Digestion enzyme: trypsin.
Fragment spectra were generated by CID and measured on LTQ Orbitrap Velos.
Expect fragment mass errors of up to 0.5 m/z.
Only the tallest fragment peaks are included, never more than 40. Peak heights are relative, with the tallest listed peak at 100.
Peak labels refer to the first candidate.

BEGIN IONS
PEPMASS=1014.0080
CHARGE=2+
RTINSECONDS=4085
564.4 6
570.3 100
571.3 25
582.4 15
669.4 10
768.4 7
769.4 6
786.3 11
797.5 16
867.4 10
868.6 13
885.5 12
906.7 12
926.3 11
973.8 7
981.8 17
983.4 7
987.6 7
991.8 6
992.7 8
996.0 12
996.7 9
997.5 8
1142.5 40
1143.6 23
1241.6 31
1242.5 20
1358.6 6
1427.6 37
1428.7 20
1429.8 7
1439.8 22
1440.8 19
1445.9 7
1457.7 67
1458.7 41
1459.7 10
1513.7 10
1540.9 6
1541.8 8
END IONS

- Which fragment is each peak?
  {"y4": 570.3, "y5 +V": 669.4, "y6 +Q": 797.5, "y7 +E": 926.3, "y9 +DT": 1142.5, "y10 +V": 1241.6, "y11 +W": 1427.6, "y12 +L": 1540.9, "b7": 786.3, "b8 +V": 885.5, "b12": 1358.6, "b13 +V": 1457.7, "b6-H2O": 582.4, "b7-H2O": 768.4, "b8-H2O": 867.4, "b9-NH3": 983.4, "b13-H2O": 1439.8, "y4 isotope": 571.3, "y9 isotope": 1143.6, "y10 isotope": 1242.5, "y11 isotope": 1428.7, "b13-H2O isotope": 1440.8, "b13 isotope": 1458.7}

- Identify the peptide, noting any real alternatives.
  SANLTLWVDTEQVPYYK
How sure: very strong

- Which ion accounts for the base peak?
  The ion observed at m/z 570.3 is y4. It represents the last 4 residues (PYYK), charge 1+.

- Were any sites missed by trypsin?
  None were missed.

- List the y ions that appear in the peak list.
  y4, y5, y6, y7, y9, y10, y11 and y12.